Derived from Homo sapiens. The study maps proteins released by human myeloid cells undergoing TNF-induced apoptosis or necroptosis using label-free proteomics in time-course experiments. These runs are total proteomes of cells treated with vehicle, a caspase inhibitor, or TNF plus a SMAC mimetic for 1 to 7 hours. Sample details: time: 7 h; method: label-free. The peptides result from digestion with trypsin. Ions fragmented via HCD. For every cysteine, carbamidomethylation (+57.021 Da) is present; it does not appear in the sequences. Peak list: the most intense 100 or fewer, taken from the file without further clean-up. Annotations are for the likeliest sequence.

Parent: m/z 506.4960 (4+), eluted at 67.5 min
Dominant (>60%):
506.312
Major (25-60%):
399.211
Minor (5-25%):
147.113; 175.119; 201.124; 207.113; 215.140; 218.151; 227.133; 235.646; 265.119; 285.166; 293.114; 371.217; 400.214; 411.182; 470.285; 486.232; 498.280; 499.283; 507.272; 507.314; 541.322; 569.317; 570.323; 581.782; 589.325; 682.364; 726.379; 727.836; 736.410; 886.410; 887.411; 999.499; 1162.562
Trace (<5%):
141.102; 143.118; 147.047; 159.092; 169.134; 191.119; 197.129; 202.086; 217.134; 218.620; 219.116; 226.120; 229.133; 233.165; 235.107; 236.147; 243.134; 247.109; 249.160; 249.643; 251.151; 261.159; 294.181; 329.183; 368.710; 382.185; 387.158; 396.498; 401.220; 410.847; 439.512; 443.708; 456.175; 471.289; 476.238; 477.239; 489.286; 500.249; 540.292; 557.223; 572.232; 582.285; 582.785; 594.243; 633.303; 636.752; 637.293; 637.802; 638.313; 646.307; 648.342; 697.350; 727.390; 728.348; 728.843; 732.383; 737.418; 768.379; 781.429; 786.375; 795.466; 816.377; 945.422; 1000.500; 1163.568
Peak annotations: 147.113 [y1], 218.151 [y2], 476.238 [y4], 589.325 [y5], 726.379 [y6], 886.410 [y7], 443.708 [y7++], 999.499 [y8], 500.249 [y8++], 1162.562 [y9], 581.782 [y9++], 646.307 [y10++], 727.836 [y11++], 285.166 [b2], 399.211 [b3], 498.280 [b4], 249.643 [b4++], 569.317 [b5], 732.383 [b6], 201.124 [y2-NH3], 329.183 [y3-H2O], 637.293 [y10-H2O++], 382.185 [b3-NH3], 371.217 [a3], 470.285 [a4], 541.322 [a5], 207.113 [internal AY-CO], 215.140 [internal LE-CO], 235.107 [internal AY], 243.134 [internal LE], 251.151 [internal HL], 265.119 [internal YE-CO], 293.114 [internal YE], 411.182 [internal LCH], 456.175 [internal YEY], 400.214 [b3 13C], 401.220 [b3 13C2], 471.289 [a4 13C], 477.239 [y4 13C], 499.283 [b4 13C], 570.323 [b5 13C], 582.285 [y9++ 13C], 582.785 [y9++ 13C2], 887.411 [y7 13C], 1000.500 [y8 13C], 1163.568 [y9 13C]
Peptide: RQNVAYEYLCHLEEAK
How sure: 0.99
Mods: only the fixed ones
Chemical formula: C88H135N25O28S
Calculated monoisotopic mass: 2021.9629 Da
Precursor mass error: -4.0 ppm
Bond coverage: 13 of 15
Measured neutral mass: 2021.955 Da
Residues the ladder does not order: R1-Q2